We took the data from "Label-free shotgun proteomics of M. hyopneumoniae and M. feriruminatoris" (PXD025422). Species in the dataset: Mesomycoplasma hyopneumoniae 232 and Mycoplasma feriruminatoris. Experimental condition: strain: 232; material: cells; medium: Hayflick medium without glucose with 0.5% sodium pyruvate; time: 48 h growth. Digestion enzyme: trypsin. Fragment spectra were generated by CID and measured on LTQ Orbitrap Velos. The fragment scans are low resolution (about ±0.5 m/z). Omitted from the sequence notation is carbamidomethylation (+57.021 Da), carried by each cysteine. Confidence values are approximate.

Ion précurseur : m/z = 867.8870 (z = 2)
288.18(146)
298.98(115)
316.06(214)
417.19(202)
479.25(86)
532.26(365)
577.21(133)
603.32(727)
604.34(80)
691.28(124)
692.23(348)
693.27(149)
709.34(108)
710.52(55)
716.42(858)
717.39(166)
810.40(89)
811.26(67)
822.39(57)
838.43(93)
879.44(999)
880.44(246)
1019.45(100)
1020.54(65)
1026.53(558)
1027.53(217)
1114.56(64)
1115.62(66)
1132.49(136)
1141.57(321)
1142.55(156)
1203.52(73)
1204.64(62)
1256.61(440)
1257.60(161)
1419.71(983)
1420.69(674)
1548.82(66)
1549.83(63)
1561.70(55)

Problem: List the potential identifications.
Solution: WEYDDFYLADELR (0.99)

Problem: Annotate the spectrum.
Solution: 288.18 (y2+ or a2+); 316.06 (b2+); 417.19 (y3+); 479.25 (b3+); 532.26 (y4+); 577.21 (b4-NH3+); 603.32 (y5+); 604.34 (y5+ isotope); 691.28 (b5-H2O+); 709.34 (b5+); 716.42 (y6+); 717.39 (y6+ isotope); 838.43 (b6-H2O+); 879.44 (y7+); 880.44 (y7+ isotope); 1019.45 (b7+); 1020.54 (b7+ isotope); 1026.53 (y8+); 1027.53 (y8+ isotope); 1114.56 (b8-H2O+); 1132.49 (b8+); 1141.57 (y9+); 1142.55 (y9+ isotope); 1203.52 (b9+); 1204.64 (b9+ isotope); 1256.61 (y10+); 1257.60 (y10+ isotope); 1419.71 (y11+); 1420.69 (y11+ isotope); 1548.82 (y12+); 1549.83 (y12+ isotope)

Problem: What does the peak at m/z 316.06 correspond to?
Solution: The peak at m/z 316.06 comes from b2+, that is, the first 2 residues (WE), charge 1+.

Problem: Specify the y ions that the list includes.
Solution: y3, y4, y5, y6, y7, y8, y9, y10, y11 and y12.